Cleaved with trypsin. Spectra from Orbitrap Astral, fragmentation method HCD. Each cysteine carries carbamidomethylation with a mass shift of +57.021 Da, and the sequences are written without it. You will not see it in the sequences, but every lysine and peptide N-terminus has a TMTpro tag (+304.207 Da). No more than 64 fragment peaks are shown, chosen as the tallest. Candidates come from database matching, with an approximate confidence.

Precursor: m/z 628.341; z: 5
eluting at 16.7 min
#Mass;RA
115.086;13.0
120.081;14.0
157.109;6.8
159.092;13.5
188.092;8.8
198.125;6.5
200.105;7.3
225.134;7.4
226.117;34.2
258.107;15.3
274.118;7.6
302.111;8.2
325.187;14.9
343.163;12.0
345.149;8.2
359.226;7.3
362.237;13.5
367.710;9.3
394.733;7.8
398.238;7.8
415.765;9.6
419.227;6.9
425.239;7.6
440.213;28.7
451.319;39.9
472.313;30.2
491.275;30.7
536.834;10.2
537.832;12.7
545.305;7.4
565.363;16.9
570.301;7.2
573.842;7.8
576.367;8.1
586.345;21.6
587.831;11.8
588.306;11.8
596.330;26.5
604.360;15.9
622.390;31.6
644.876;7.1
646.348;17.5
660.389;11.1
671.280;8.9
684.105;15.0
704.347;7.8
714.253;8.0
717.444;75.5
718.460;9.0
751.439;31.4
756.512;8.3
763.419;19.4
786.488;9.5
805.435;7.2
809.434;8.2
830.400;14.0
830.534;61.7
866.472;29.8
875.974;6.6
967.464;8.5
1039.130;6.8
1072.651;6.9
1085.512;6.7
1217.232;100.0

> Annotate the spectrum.
y_1 +K (451.319) | y_2 +N (565.363) | y_3 +W (751.439) | y_4 +D (866.472) | y_8^2 (646.348) | b_1 +G (362.237) | b_2 +E (491.275) | b_3 +I (604.360) | b_4 +L (717.444) | b_5 +L (830.534) | b_7 +LE (1072.651) | y_3-17^2 (367.710) | b_3-18 (586.345) | a_3 (576.367) | internal AEG (258.107) | internal PQV (325.187) | internal PQVD (440.213) | immonium F (120.081) | immonium W (159.092)

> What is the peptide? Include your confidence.
GEILLLECFAEGLPTPQVDWNK - near certain

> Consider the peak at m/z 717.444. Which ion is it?
m/z 717.444 is labelled b_4, which refers to the first 4 residues (GEIL), charge 1+.

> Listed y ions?
y1, y2, y3, y4 and y8.